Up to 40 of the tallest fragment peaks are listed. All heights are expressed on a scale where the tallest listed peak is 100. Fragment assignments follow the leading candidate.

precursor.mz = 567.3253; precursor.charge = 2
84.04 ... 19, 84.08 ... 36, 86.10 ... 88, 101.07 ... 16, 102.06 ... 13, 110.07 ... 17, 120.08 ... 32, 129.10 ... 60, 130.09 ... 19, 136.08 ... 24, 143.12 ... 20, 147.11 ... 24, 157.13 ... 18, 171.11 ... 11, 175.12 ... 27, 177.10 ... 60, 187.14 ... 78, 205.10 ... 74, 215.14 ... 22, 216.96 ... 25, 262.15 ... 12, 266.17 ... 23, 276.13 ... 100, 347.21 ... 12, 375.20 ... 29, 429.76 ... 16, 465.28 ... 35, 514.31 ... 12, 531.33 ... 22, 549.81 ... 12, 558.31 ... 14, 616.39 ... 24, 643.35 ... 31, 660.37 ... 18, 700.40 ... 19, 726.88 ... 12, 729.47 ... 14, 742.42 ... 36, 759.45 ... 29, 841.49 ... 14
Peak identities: 175.12 y(1) +R, 262.15 y(2) +S, 531.33 y(4) +IR, 660.37 y(5) +E, 759.45 y(6) +V, 429.76 y(7) 2+ +V, 465.28 y(8) 2+ +A, 205.10 b(2) +GF, 276.13 b(3) +A, 375.20 b(4) +V, 514.31 y(4)-NH3, 643.35 y(5)-NH3, 742.42 y(6)-NH3, 841.49 y(7)-NH3, 177.10 a(2), 347.21 a(4), 558.31 precursor-H2O 2+, 143.12 int(AV-CO), 171.11 int(AV), 84.04 imm. E-H2O, 86.10 imm. L/I, 102.06 imm. E, 120.08 imm. F
Assignment: GFAVVEIRSR
P(correct): 0.99
Runners-up: none close
Modified residues: none
Formula: C50H84N16O14
Calculated monoisotopic mass: 1132.6353 Da
Error: +0.7 ppm
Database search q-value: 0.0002
Protein match: HECT domain E3 ubiquitin protein ligase 4 (Hectd4, E9Q2E4)
Residues: 3589-3598
Observed mass: 1132.636 Da
Stretches of unproven order: G1-F2, I7-R8

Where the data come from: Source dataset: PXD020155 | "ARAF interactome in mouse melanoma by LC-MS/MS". Species: Mus musculus. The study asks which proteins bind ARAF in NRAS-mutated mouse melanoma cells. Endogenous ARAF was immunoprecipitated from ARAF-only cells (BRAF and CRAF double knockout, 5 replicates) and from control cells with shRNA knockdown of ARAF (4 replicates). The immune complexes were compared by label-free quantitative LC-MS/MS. The sample: strain: NRAS-mutated mouse melanoma cells; material: cultured melanoma cells; medium: HAM F-12 with 10% fetal bovine serum; extract: anti-ARAF immunoprecipitation, on-bead tryptic digest. Digestion was done with trypsin. Acquisition details: instrument Q Exactive HF-X, fragmentation HCD.